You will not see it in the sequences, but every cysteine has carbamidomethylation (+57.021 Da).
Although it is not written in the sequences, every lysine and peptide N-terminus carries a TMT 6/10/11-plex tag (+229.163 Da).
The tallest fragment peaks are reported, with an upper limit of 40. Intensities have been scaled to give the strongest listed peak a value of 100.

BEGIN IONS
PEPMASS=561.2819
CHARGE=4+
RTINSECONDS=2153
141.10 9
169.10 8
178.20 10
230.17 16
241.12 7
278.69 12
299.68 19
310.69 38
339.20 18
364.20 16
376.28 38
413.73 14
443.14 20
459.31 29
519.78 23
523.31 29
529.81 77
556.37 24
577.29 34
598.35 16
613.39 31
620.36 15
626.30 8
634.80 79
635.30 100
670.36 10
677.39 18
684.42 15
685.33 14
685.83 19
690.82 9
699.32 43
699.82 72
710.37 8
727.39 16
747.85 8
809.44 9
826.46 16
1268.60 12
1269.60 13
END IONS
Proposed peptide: RPDEVPDDDEPAGPM(+15.99)K
Estimated probability: 99%
Modifications: oxidation on M15 | Chemical formula: C89[13C]8H154N22[15N]2O34S | Precursor mass error: -0.2 ppm | Matched intensity: 84% | Backbone bonds with an ion: 12 of 15 | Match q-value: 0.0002 | Measured neutral mass: 2241.098 Da
Fragment ions: 376.28 (y1); 523.31 (y2); 620.36 (y3); 310.69 (y3 2+); 677.39 (y4); 339.20 (y4 2+); 598.35 (b3); 299.68 (b3 2+); 727.39 (b4); 364.20 (b4 2+); 826.46 (b5); 413.73 (b5 2+); 519.78 (b7 2+); 577.29 (b8 2+); 1268.60 (b9); 634.80 (b9 2+); 699.32 (b10 2+); 747.85 (b11 2+); 459.31 (y2-CH4SO); 556.37 (y3-CH4SO); 278.69 (y3-CH4SO 2+); 613.39 (y4-CH4SO); 684.42 (y5-CH4SO); 699.82 (y11-H2O 2+); 710.37 (b4-NH3); 809.44 (b5-NH3); 141.10 (internal-PA-CO); 169.10 (internal-PA); 443.14 (internal-PDDD); 230.17 (whole tag); 635.30 (b9 2+ iso1); 1269.60 (b9 iso1)

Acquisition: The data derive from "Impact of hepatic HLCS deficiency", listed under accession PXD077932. Species: Mus musculus. Recorded for this sample: run type: fraction series; material: liver; genotype: Hlcs floxed; time: 24 h fasted; tmt mix: eGFP-injected control and iCre-injected Hlcs liver knockout; fraction: 7. The enzyme used for digestion was trypsin. Fragmentation: HCD; instrument: Orbitrap Fusion Lumos.